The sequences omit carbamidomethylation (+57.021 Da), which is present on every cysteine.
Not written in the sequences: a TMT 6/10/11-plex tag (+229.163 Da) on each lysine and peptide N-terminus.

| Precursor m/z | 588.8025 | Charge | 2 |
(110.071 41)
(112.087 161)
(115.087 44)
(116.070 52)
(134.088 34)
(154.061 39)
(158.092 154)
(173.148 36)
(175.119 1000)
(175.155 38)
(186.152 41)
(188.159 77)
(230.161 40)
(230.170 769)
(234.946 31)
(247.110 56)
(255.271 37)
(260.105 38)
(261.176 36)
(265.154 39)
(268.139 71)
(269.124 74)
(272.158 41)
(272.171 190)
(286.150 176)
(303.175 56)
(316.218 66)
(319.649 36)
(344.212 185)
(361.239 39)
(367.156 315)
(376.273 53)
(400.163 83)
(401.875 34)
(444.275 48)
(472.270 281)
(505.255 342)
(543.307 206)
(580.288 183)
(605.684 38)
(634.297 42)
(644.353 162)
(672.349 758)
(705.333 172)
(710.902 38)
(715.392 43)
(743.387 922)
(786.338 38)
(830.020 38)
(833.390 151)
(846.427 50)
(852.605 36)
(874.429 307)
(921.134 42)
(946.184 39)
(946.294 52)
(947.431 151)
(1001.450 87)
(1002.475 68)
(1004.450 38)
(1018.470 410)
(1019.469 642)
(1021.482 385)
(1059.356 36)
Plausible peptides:
1. NQAEAMQR | confident
Mods: only the fixed ones | Chemical formula: C44[13C]4H82N15[15N]O16S | Theoretical neutral mass: 1175.5920 Da | Precursor error: -1.3 ppm | Matched intensity: 63% | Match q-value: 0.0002 | Taxon: Chlamydomonas reinhardtii | Observed mass: 1175.590 Da | Residues whose order the peaks leave open: none
Matched peaks:
(110.071 41) <?>
(112.087 161) <Imm-R-NH3>
(115.087 44) <?>
(116.070 52) <?>
(134.088 34) <?>
(154.061 39) <?>
(158.092 154) <y1-NH3>
(173.148 36) <?>
(175.119 1000) <y1>
(175.155 38) <?>
(186.152 41) <?>
(188.159 77) <?>
(230.161 40) <?>
(230.170 769) <cleaved tag>
(234.946 31) <?>
(247.110 56) <?>
(255.271 37) <?>
(260.105 38) <internal-MQ>
(261.176 36) <?>
(265.154 39) <?>
(268.139 71) <?>
(269.124 74) <?>
(272.158 41) <?>
(272.171 190) <?>
(286.150 176) <y2-NH3>
(303.175 56) <y2>
(316.218 66) <a1>
(319.649 36) <?>
(344.212 185) <b1>
(361.239 39) <?>
(367.156 315) <?>
(376.273 53) <?>
(400.163 83) <?>
(401.875 34) <?>
(444.275 48) <a2>
(472.270 281) <b2>
(505.255 342) <y4>
(543.307 206) <b3>
(580.288 183) <prec-NH3^2>
(605.684 38) <?>
(634.297 42) <y5>
(644.353 162) <a4>
(672.349 758) <b4>
(705.333 172) <y6>
(710.902 38) <?>
(715.392 43) <a5>
(743.387 922) <b5>
(786.338 38) <?>
(830.020 38) <?>
(833.390 151) <y7>
(846.427 50) <a6>
(852.605 36) <?>
(874.429 307) <b6>
(921.134 42) <?>
(946.184 39) <?>
(946.294 52) <?>
(947.431 151) <?>
(1001.450 87) <?>
(1002.475 68) <?>
(1004.450 38) <?>
(1018.470 410) <?>
(1019.469 642) <?>
(1021.482 385) <?>
(1059.356 36) <?>

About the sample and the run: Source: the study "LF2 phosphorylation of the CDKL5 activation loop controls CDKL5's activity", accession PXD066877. Source organism: Chlamydomonas reinhardtii. The sample: method: TMT 6-plex, Q Exactive Plus. Digestion protease: trypsin. Tandem mass spectra were obtained by HCD.